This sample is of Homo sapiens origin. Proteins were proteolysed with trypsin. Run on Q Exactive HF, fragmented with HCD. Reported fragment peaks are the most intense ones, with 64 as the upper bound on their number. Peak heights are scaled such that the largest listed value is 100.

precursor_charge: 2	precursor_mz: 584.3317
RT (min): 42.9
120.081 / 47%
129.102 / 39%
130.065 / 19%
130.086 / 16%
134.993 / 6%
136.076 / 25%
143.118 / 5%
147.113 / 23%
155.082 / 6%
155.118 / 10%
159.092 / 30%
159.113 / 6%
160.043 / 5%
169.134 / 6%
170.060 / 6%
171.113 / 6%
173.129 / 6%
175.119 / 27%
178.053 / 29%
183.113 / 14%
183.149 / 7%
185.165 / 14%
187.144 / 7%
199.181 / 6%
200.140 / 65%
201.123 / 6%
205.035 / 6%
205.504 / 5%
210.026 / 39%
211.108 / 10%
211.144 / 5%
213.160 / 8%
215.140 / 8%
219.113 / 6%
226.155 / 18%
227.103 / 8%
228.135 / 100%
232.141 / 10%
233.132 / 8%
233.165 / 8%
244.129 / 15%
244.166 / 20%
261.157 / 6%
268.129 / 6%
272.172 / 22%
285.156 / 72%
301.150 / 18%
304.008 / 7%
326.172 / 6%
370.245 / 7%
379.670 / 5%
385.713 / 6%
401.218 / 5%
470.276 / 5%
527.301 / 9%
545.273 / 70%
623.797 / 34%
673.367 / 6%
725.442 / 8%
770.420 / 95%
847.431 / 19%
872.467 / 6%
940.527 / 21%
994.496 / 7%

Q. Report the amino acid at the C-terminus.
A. Glutamine, Q.

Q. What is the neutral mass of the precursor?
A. 1166.649 Da, calculated as (m/z − 1.00728) × 2.

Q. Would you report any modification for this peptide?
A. No.

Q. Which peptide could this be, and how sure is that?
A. NLGIPKPFGPQ
Certainty: 99%
Alternatives: none

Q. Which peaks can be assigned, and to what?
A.
m/z 120.081: immonium F
m/z 143.118: int. LG-CO
m/z 155.082: int. GP
m/z 171.113: int. LG
m/z 183.149: int. IP-CO
m/z 200.140: a2
m/z 211.108: b2-NH3
m/z 211.144: int. IP
m/z 226.155: int. PK
m/z 227.103: y2-NH3
m/z 228.135: b2
m/z 244.129: y2
m/z 268.129: b3-NH3
m/z 285.156: b3
m/z 301.150: y3
m/z 385.713: y7^2+
m/z 470.276: int. PKPF
m/z 527.301: int. PKPFG
m/z 545.273: y5
m/z 673.367: y6
m/z 770.420: y7
m/z 940.527: y9

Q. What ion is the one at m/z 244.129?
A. You are looking at y2 at m/z 244.129, which corresponds to the last 2 residues (PQ), charge 1+.

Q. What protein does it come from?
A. Inactive protein-arginine deiminase type-6 (PADI6, Q6TGC4), residues 626 to 636.